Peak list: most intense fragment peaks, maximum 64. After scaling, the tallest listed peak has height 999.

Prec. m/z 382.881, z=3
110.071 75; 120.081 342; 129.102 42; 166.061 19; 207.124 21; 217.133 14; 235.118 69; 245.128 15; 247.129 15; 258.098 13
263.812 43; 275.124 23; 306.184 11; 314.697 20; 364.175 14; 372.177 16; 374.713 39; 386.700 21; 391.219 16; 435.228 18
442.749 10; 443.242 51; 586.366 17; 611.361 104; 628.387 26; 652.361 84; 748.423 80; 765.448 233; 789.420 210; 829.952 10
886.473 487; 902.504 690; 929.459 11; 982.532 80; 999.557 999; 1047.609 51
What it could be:
#1 FPHHPRRSL 99%
Formula: C52H79N19O11; Calculated mass: 1145.6206 Da; Intensity explained: 75%; Cleavages seen: 5 of 8; From protein: Zinc finger protein 446 (ZNF446, Q9NWS9); Protein positions: 381-389; Species: Homo sapiens; Measured neutral mass: 1145.621 Da
Ions assigned: Imm-H = 110.07 | Imm-F = 120.08 | int(PH-28) = 207.12 | a2 = 217.13 | int(PH) = 235.12 | b2 = 245.13 | int(HH-28) = 247.13 | int(HH) = 275.12 | y5-17^2 = 306.18 | y5^2 = 314.70 | b3-18 = 364.18 | int(PHH) = 372.18 | y6-17^2 = 374.71 | b6^2 = 386.70 | int(HPR) = 391.22 | y7-18^2 = 442.75 | y7-17^2 = 443.24 | y5-17 = 611.36 | y5 = 628.39 | y6-17 = 748.42 | y6 = 765.45 | y7 = 902.50 | y8-17 = 982.53 | y8 = 999.56

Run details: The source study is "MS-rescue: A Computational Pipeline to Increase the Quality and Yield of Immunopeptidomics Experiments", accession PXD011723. The biological material was derived from Homo sapiens. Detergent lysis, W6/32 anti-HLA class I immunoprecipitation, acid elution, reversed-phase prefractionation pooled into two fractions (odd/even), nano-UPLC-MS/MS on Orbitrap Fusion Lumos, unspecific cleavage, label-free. Protease: none. MS/MS acquired on Orbitrap Fusion Lumos.